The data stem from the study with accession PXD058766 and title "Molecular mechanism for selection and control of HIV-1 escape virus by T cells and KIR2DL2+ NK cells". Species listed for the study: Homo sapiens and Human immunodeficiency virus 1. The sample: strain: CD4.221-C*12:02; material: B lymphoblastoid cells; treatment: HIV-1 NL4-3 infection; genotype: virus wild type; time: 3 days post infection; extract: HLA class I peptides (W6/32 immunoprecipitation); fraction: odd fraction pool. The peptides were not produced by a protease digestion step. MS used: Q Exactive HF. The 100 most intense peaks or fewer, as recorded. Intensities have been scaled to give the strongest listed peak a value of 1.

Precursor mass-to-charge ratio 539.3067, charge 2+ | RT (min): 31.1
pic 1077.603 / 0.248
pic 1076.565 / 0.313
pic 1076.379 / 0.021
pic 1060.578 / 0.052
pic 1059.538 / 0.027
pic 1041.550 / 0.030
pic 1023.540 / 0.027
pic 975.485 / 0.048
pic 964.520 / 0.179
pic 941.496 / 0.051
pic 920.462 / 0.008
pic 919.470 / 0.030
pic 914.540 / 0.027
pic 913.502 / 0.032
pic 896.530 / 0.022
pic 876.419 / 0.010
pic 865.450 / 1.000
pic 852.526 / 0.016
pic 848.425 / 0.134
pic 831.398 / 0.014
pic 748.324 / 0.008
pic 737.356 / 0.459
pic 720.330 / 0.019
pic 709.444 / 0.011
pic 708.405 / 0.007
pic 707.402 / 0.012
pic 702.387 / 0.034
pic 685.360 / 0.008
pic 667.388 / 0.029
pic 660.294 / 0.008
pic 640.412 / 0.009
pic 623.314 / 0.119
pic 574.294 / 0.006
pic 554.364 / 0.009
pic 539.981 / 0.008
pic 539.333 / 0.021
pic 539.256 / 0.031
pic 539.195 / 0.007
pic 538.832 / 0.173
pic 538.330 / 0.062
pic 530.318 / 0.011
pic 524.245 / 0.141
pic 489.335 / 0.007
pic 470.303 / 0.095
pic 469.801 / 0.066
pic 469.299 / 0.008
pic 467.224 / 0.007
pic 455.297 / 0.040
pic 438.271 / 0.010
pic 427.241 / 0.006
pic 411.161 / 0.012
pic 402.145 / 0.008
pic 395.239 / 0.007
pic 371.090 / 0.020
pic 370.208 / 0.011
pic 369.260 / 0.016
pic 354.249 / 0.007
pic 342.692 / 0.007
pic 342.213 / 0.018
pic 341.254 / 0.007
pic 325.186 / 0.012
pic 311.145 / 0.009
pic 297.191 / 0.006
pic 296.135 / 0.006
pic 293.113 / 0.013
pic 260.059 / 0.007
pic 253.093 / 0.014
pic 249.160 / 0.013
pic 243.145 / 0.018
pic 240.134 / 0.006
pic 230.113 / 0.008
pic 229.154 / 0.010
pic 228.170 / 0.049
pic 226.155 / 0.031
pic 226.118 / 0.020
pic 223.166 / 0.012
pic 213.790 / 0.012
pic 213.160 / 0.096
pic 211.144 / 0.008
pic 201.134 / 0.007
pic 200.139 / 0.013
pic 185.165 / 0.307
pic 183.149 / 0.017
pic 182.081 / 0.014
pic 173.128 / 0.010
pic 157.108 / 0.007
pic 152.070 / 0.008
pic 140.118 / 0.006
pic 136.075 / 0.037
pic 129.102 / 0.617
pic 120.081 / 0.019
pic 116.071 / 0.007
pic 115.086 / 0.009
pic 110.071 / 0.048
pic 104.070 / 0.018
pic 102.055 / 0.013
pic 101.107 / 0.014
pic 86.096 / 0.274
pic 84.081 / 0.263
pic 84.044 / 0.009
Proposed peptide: IVKNVGREY
Probability: 99%
Mods: none
Molecular formula: C48H80N14O14
Calculated monoisotopic mass: 1076.5978 Da
Precursor mass error: +0.9 ppm
Matched intensity: 60%
Backbone bonds with an ion: 7 of 8
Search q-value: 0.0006
Protein match: Pre-mRNA cleavage complex 2 protein Pcf11 (PCF11, O94913)
Position in protein: 80-88
Species: Homo sapiens
Neutral mass: 1076.599 Da
Residues whose order the peaks leave open: R7-E8
Identified fragments: 84.044 is Imm-E-H2O, 84.081 is Imm-K-NH3, 86.096 is Imm-L/I, 101.107 is Imm-K, 102.055 is Imm-E, 136.075 is Imm-Y, 182.081 is y1, 185.165 is a2, 213.160 is b2, 228.170 is int. VK, 243.145 is int. KN, 293.113 is y2-H2O, 297.191 is b6-H2O²⁺, 341.254 is b3, 342.213 is int. VKN, 427.241 is int. NVGR, 438.271 is b4-NH3, 455.297 is b4, 467.224 is y3, 524.245 is y4, 554.364 is b5, 623.314 is y5, 720.330 is y6-NH3, 737.356 is y6, 848.425 is y7-NH3, 865.450 is y7, 896.530 is b8, 964.520 is y8, 1077.603 is p